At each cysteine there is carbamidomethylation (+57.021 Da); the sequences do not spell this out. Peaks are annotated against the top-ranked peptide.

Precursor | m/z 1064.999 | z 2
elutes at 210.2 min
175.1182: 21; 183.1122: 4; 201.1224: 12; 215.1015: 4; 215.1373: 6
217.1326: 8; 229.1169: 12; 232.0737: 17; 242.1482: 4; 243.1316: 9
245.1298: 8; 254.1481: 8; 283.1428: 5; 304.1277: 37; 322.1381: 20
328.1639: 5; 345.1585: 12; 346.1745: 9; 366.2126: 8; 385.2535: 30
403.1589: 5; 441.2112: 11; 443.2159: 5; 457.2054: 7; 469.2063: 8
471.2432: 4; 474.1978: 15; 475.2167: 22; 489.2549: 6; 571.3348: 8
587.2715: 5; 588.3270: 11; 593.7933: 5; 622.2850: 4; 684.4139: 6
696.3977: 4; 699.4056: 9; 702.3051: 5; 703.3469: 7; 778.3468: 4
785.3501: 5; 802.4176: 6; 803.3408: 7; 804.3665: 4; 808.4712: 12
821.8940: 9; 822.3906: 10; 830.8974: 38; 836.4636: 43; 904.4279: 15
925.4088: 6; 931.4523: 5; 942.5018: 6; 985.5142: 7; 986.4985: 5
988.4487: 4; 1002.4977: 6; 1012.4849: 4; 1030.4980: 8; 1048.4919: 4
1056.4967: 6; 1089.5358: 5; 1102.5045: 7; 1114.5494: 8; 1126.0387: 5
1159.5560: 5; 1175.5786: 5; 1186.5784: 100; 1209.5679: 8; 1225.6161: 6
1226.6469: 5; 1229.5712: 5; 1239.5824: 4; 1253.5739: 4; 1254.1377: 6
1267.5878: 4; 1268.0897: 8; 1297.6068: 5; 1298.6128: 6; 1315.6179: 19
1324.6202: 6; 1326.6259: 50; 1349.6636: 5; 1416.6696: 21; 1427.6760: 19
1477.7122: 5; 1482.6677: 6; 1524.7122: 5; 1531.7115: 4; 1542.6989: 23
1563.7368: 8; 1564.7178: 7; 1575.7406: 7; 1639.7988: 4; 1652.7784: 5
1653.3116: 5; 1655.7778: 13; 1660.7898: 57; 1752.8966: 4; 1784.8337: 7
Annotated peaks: 175.12: y1 | 201.12: int EV-CO | 215.10: int VD | 217.13: int FP-CO | 229.12: int EV | 245.13: int FP | 304.13: b3-H2O | 322.14: b3 | 328.16: int PFT-H2O | 346.17: int PFT | 441.21: a4 | 469.21: b4 | 471.24: y3-H2O | 475.22: int PFTE | 489.25: y3 | 588.33: y4 | 593.79: y10^2 | 703.35: y5 | 802.42: y6 | 821.89: y14-H2O^2 | 822.39: y14-NH3^2 | 830.90: y14^2 | 904.43: y15^2 | 925.41: b8-H2O | 931.45: y7 | 1002.50: y8 | 1089.54: y9 | 1186.58: y10 | 1297.61: y11-H2O | 1298.61: y11-H2O M+1 | 1315.62: y11 | 1416.67: y12 | 1563.74: y13 | 1660.79: y14
Possible sequences:
1) ASYFPFTEPSAEVDVQWR, near certain
Molecular formula: C99H137N23O30 | Monoisotopic mass: 2127.9902 Da | Cleavages seen: 14 of 17 | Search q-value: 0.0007 | Order taken from the database: A1-Y3, Q16-W17

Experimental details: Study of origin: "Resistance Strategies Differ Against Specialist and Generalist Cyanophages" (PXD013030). Sample details: organism: Synechococcus; treatment: cyanophage infection. The protein sample was treated with trypsin for digestion. The spectra come from Q Exactive, and fragmentation was by HCD.